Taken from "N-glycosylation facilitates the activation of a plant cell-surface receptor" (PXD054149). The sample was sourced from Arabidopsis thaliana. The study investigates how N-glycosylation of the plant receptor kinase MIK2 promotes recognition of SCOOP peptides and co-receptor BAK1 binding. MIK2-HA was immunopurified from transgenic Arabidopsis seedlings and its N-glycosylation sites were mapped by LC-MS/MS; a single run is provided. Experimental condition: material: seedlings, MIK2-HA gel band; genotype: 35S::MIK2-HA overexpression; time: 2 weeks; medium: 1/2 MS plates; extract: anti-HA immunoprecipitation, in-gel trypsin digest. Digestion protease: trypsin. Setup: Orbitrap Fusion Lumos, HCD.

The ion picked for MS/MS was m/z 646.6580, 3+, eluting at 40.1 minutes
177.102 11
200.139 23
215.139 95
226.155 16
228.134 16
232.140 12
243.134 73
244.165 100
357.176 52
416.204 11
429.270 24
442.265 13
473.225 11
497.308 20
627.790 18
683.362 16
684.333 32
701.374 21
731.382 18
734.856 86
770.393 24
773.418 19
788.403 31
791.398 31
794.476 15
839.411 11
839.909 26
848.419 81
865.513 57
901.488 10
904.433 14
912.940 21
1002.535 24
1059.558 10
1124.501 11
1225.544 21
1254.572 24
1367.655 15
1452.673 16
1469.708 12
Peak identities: 200.139 = int NL-CO | 215.139 = a(2) | 226.155 = y(2)-H2O | 228.134 = int NL | 243.134 = b(2) | 244.165 = y(2) | 357.176 = b(3) | 442.265 = int NLTL | 497.308 = y(5) | 627.790 = y(11)^2 | 684.333 = y(12)^2 | 734.856 = y(13)^2 | 773.418 = y(7) | 791.398 = y(14)^2 | 839.411 = y(15)-H2O^2 | 839.909 = y(15)-NH3^2 | 848.419 = y(15)^2 | 904.433 = y(16)-NH3^2 | 912.940 = y(16)^2 | 1254.572 = y(11) | 1367.655 = y(12)
Peptide matches:
  LENLTLDDNHFEGPVPK [0.99]
Theoretical neutral mass: 1936.9531 Da | Residues the ladder does not order: D7-H10, F11-E12, G13-V15, P16-K17